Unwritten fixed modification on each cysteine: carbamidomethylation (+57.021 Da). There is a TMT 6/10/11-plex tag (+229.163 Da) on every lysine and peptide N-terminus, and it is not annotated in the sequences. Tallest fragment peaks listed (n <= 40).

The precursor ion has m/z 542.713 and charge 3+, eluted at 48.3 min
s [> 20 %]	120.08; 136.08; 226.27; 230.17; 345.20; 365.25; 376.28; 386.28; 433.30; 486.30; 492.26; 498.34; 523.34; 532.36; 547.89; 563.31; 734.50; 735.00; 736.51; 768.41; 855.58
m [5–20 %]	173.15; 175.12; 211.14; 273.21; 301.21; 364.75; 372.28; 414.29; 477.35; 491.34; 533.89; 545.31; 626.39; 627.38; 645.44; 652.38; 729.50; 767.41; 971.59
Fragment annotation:
376.28,y1
433.30,y2
532.36,y3
645.44,y4
855.58,y6
301.21,b1
414.29,b2
386.28,b3²⁺
491.34,b5²⁺
547.89,b6²⁺
273.21,a1
230.17,tag ion
Leading candidate: ALKPLLVGK, probability 0.99
Modified residues: only the fixed ones
Molecular formula: C69[13C]12H143N14[15N]3O16
Explained intensity: 35%
Bonds covered: 7 of 8
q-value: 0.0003
Neutral mass: 1625.117 Da
Order not fixed by the main ion series: P4-L5

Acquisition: The sample originates from Homo sapiens. Proteolytic enzyme: trypsin. MS instrument: Orbitrap Fusion | fragmentation: HCD.